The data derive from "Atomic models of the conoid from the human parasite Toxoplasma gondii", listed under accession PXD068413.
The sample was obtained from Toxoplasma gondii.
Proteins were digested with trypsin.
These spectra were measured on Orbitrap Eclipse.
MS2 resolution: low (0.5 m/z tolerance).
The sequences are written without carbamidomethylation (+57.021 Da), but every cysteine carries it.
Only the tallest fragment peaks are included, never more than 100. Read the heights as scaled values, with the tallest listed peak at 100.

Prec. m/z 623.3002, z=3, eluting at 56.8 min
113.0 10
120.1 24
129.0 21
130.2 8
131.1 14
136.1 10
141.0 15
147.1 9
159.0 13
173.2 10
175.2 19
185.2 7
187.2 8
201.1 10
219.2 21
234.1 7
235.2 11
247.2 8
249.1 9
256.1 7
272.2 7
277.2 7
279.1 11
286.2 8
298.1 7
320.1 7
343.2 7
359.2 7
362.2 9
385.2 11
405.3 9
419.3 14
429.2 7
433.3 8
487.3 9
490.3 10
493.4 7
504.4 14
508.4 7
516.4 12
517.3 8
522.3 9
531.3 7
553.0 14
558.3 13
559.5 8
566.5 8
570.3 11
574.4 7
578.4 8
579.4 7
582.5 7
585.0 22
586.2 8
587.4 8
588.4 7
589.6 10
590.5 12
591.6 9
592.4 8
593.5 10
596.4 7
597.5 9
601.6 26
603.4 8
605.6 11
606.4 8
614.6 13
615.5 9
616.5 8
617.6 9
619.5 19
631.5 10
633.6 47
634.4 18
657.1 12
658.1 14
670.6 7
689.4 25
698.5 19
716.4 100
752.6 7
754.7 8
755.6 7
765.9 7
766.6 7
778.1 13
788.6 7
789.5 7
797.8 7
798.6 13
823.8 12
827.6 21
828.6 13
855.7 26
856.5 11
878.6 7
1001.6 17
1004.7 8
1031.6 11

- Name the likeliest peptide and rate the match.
  GTDSIEPHGM(ox)PVDLLDR
Posterior probability: 99%
Alternatives: nothing close

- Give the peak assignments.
  a2: 131.1
b2-H2O: 141.0
b2: 159.0
y1: 175.2
b3-H2O: 256.1
y2-H2O: 272.2
b4-H2O: 343.2
y3-H2O: 385.2
b8 2+: 419.3
y4 or y9 2+: 516.4
y10 2+: 585.0
b6: 603.4
precursor-H2O 3+: 617.6
b12 2+: 619.5
y5: 631.5
y11 2+: 633.6
y14 2+: 797.8
y7: 827.6
y7 iso1: 828.6
y15 2+: 855.7
y9: 1031.6

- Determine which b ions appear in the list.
  b2, b6, b8 and b12.